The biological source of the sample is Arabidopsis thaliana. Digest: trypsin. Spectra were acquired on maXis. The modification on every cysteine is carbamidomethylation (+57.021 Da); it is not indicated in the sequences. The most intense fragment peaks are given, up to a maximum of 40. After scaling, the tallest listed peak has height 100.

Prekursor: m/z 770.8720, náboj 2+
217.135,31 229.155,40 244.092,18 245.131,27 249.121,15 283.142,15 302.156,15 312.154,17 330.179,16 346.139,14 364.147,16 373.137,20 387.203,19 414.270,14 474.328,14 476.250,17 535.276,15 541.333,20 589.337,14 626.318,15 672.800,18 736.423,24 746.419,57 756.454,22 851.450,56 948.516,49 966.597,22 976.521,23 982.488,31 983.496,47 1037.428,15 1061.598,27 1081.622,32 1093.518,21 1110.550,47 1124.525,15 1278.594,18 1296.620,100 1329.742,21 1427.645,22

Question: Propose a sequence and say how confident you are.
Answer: IMGEQMDFDTLLK (0.99)

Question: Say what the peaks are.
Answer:
474.328 → y4
736.423 → y6
851.450 → y7
982.488 → y8
1110.550 → y9
1296.620 → y11
1427.645 → y12
245.131 → b2
302.156 → b3
1093.518 → y9-NH3
1278.594 → y11-H2O
217.135 → a2
346.139 → int FDT-H2O
364.147 → int FDT
Likely also present: LVFTDPIQTLAPVK (2+), giving y4 414.270, y9 966.597, y10 1081.622, y12 1329.742